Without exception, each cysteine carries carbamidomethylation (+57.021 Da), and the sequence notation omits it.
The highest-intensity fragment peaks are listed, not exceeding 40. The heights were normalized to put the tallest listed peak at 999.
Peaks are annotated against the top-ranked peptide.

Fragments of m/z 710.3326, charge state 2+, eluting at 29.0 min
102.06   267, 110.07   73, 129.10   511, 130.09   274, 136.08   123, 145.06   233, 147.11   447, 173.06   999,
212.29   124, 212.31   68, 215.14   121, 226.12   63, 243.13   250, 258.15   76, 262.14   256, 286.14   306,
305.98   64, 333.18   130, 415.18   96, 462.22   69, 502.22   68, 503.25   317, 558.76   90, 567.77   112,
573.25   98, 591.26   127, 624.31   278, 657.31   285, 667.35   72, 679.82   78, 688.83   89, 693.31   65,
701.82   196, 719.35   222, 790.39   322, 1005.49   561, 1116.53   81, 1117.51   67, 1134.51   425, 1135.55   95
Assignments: 102.06: Imm-E, 129.10: y1-H2O, 130.09: y1-NH3, 145.06: a1, 147.11: y1, 173.06: b1, 215.14: IE-CO internal, 243.13: IE internal, 258.15: a2, 262.14: y2, 286.14: b2, 333.18: y3, 415.18: b3, 462.22: y4, 502.22: b4, 503.25: y9++, 558.76: y10-H2O++, 567.77: y10++, 573.25: y5-H2O, 591.26: y5, 624.31: y11++, 701.82: parent-NH3++, 719.35: y6, 790.39: y7, 1005.49: y9, 1116.53: y10-H2O, 1117.51: y10-NH3
Shortlist:
* [+43.0058]-EIESQAKEEADK (confidence 90%)
Chemical formula: C57H94N16O26; Cleavages seen: 11 of 11; Organism: Clostridioides difficile; Stretches of unproven order: none

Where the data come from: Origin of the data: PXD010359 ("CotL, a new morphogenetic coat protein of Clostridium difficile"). Taxonomy: Clostridioides difficile 630. Experimental condition: strain: 630; material: spores; extract: total spore proteins, urea 8 M. Proteolysis was carried out with trypsin. Spectra from Q Exactive HF, fragmentation method HCD.